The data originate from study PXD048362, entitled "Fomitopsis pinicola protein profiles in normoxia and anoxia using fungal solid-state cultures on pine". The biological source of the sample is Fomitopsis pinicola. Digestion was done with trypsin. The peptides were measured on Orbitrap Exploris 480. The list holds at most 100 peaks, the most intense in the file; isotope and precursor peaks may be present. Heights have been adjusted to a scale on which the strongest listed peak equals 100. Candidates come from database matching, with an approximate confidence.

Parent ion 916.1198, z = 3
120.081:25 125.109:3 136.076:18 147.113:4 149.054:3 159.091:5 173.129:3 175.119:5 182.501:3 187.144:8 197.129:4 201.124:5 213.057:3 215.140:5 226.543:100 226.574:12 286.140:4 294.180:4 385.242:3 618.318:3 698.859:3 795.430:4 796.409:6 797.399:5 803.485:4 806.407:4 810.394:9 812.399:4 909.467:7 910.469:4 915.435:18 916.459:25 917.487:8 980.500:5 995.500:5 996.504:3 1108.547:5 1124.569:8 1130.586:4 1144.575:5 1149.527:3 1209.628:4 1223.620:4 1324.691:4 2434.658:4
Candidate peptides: {"LDTLC[+57.0215]DLYETVTITQAVIFC[+57.0215]NTR": "85%"}
Modified residues: carbamidomethylation on C5 and carbamidomethylation on C20
Elemental formula: C119H192N30O40S2
Theoretical neutral mass: 2745.3354 Da
Precursor error: +0.8 ppm
Intensity explained: 23%
Backbone bonds with an ion: 6 of 22
Order not shown by the fragments: L1-I13, I18-T22
Explained peaks:
* 120.081 = immonium F
* 136.076 = immonium Y
* 175.119 = y1
* 201.124 = a2
* 810.394 = y6
* 909.467 = y7
* 910.469 = y7 iso1
* 980.500 = y8
* 1108.547 = y9
* 1209.628 = y10